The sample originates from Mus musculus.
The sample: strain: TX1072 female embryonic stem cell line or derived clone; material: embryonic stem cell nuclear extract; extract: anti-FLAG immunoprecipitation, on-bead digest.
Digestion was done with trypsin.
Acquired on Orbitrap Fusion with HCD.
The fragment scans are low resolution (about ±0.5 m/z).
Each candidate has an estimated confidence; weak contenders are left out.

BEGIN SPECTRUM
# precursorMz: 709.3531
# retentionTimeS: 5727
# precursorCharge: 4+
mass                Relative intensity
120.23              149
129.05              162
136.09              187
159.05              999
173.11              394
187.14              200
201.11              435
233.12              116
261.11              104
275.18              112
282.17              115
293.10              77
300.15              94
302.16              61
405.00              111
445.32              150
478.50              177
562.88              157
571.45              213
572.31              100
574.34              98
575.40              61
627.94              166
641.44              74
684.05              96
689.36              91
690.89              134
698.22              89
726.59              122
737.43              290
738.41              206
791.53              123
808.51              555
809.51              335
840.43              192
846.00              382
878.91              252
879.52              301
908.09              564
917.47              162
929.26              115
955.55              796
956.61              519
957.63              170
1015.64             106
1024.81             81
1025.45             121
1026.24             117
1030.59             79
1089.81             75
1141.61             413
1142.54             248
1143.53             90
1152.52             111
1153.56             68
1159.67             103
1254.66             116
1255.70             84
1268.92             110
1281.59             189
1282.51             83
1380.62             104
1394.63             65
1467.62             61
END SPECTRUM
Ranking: {"LSVEDLEHLNEDGELWFAYEGLKK": "high"}
Modifications: none | Chemical formula: C129H192N30O42 | Monoisotopic mass: 2833.3810 Da | Precursor error: +0.8 ppm | Cleavages seen: 15 of 23 | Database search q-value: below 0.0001 | Neutral mass: 2833.383 Da | Stretches of unproven order: E4-L6, H8-D12, G21-L22
Peak annotations:
y2	275.18
y4	445.32
y5	574.34
y6	737.43
y7	808.51
y7^2+	405.00
y8	955.55
y8^2+	478.50
y9	1141.61
y9^2+	571.45
y10	1254.66
y10^2+	627.94
y17^2+	1025.45
y18^2+	1089.81
y21^3+	846.00
y22^3+	878.91
y23^3+	908.09
b2	201.11
b3	300.15
b12	1394.63
b12^2+	698.22
b13^2+	726.59
b3-H2O	282.17
a2	173.11
F immonium	120.23
Y immonium	136.09
W immonium	159.05
y7 M+1	809.51
y9 M+1	1142.54
y10 M+1	1255.70